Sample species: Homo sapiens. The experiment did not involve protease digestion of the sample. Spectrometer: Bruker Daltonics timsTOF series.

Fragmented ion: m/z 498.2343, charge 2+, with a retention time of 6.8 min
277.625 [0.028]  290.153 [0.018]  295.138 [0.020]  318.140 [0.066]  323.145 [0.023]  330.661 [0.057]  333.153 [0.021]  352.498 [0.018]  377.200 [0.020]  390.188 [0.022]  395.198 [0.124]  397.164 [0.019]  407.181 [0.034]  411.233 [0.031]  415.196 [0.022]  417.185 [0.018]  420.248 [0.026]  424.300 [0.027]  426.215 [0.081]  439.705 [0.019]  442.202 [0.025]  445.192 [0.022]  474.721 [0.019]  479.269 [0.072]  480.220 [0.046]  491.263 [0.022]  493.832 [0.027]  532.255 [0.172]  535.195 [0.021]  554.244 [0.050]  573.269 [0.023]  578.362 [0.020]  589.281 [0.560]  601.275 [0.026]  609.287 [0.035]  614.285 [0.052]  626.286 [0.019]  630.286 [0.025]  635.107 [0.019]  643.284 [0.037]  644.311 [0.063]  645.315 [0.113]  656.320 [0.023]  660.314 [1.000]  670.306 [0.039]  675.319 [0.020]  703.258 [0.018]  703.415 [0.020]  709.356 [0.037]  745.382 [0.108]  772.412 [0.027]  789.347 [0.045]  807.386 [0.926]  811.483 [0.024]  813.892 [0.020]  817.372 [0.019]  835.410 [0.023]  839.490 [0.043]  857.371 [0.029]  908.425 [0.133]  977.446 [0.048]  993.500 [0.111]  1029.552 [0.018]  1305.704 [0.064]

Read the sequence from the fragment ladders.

The precursor at m/z 498.2343 with charge 2+ has a neutral mass of 994.454 Da.

From the C-terminus, the y series, with water plus one proton (19.018) as its origin:
y 395.198: +376.180 = an unread stretch
y 532.255: +137.057 = H
y 589.281: +57.026 = G
y 660.314: +71.033 = A
y 807.386: +147.072 = F
y 908.425: +101.039 = T
Subtract the last y ion from the whole peptide (MH+): 87.04 = S

For the b series, read from the N-terminus and start from a proton (1.007):
b 407.181: +406.174 = an unread stretch
b 601.275: +194.094 = possibly G + H, or P + P
End of the b ladder to MH+ - H2O: 376.18 = an unread stretch

Sequence with mass gaps: STFAGH(376.180 Da).

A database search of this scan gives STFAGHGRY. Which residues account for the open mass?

GRY weighs 376.186, for the gap of 376.180.
Its calculated mass is 994.462 Da, and the precursor gives 994.454.

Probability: 99%
Labelled peaks: 395.198 = y3; 532.255 = y4; 589.281 = y5; 295.138 = y5++; 660.314 = y6; 330.661 = y6++; 807.386 = y7; 908.425 = y8; 407.181 = b4; 601.275 = b6; 643.284 = y6-NH3; 318.140 = b3-H2O; 573.269 = a6; 323.145 = int AGHG